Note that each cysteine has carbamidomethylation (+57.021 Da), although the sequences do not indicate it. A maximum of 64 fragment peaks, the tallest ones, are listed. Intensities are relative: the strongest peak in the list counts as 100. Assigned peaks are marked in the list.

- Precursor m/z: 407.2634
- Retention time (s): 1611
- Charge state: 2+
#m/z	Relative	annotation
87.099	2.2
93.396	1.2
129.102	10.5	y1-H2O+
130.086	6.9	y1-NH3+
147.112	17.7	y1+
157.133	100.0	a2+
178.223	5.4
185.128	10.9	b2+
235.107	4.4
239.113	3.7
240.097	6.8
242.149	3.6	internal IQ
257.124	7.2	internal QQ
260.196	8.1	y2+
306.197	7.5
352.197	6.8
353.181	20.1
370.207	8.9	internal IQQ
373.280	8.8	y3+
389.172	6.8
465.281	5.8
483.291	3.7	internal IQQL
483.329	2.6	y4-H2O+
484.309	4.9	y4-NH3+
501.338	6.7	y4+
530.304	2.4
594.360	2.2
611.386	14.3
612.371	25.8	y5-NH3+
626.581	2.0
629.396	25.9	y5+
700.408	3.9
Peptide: AIQQLLK - confident
Molecular formula: C37H68N10O10; Calculated mass: 812.5120 Da; Precursor mass error: +0.3 ppm; Order not fixed by the main ion series: A1-I2

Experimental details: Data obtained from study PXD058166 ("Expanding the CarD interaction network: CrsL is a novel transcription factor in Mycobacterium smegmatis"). Source species: Mycolicibacterium smegmatis. FLAG pull-downs were used to find interaction partners of the essential transcription factor CarD and of ApeB in Mycobacterium smegmatis. Eluates from CarD-FLAG, ApeB-FLAG and untagged wild-type strains were analysed at exponential and stationary growth phase, one run each. Recorded for this sample: material: cells; genotype: wild type (untagged); time: stationary phase (24 h); medium: Middlebrook 7H9 with 0.2% glycerol and 0.05% Tween 80; extract: anti-FLAG immunoprecipitation eluate. The digesting enzyme was trypsin. Peptides were fragmented with HCD and the spectra were recorded on Orbitrap Fusion Lumos.